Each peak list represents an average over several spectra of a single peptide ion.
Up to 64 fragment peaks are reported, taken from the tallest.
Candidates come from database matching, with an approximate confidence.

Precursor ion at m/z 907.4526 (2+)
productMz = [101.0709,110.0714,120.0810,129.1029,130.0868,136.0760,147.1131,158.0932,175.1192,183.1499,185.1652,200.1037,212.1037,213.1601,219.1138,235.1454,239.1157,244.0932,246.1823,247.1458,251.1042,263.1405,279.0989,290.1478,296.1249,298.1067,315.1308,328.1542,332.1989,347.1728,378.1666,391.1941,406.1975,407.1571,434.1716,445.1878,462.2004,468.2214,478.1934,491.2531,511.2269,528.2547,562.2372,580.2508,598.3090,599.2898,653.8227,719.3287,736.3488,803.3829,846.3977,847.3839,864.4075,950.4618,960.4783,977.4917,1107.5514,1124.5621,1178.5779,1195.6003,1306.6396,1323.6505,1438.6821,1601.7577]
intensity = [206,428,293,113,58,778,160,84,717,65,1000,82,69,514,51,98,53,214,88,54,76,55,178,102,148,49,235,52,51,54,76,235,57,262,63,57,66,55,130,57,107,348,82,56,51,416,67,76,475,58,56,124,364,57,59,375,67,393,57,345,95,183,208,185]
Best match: LVYDQAFLQHAHTDR
Assignment confidence: high, 99%
Alternatives: -
Modifications: none
Elemental formula: C81H120N24O24
Calculated monoisotopic mass: 1812.8907 Da
Explained intensity: 87%
Protein: Uncharacterized protein YecR (yecR, P76308)
Location: 36-50
Fragment annotation: 101.0709 (imm Q), 110.0714 (imm H), 120.0810 (imm F), 136.0760 (imm Y), 158.0932 (y_1-17), 175.1192 (y_1), 185.1652 (a_2), 200.1037 (internal QA), 213.1601 (b_2), 219.1138 (internal AF), 235.1454 (internal VY-28), 239.1157 (internal HT), 244.0932 (internal DQ), 251.1042 (internal YD-28), 263.1405 (internal VY), 279.0989 (internal YD), 290.1478 (y_2), 315.1308 (internal DQA), 332.1989 (internal AFL), 347.1728 (internal QAF), 378.1666 (internal VYD), 391.1941 (y_3), 407.1571 (internal YDQ), 462.2004 (internal DQAF), 478.1934 (internal YDQA), 491.2531 (b_4), 511.2269 (y_4-17), 528.2547 (y_4), 598.3090 (y_10^2), 599.2898 (y_5), 653.8227 (y_11-17^2), 719.3287 (y_6-17), 736.3488 (y_6), 846.3977 (y_7-18), 847.3839 (y_7-17), 864.4075 (y_7), 977.4917 (y_8), 1124.5621 (y_9), 1178.5779 (y_10-17), 1195.6003 (y_10), 1306.6396 (y_11-17), 1323.6505 (y_11), 1438.6821 (y_12), 1601.7577 (y_13)

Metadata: The material is from Escherichia coli. Ion dissociation was performed by HCD.